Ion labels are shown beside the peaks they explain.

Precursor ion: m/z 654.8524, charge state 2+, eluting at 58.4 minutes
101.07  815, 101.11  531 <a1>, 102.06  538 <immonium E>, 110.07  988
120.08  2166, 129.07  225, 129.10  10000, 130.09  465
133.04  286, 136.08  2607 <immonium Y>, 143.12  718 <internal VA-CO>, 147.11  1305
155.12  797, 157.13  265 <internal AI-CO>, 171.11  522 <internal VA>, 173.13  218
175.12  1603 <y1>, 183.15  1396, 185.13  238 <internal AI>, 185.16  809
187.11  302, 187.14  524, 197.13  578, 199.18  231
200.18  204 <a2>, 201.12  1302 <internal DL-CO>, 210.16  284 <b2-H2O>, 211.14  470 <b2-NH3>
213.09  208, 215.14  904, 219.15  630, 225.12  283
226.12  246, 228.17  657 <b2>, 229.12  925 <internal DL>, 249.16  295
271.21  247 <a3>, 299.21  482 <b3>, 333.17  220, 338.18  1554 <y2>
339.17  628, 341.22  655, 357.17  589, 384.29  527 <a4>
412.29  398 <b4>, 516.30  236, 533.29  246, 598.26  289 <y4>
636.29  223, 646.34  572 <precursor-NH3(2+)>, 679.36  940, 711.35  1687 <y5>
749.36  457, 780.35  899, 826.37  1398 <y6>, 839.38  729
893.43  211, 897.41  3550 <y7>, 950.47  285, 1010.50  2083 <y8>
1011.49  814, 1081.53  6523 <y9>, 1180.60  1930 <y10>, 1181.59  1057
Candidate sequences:
1) KVAIADLMEYR (confidence 99%)
Modifications: none
Error: -0.4 ppm
Cleavages seen: 9 of 10
Neutral mass: 1307.690 Da
Stretches of unproven order: M8-E9

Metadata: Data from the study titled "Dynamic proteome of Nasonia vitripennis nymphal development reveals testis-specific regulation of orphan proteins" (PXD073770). Taxonomy: Nasonia vitripennis. Protease used: trypsin. MS/MS acquired on Q Exactive HF.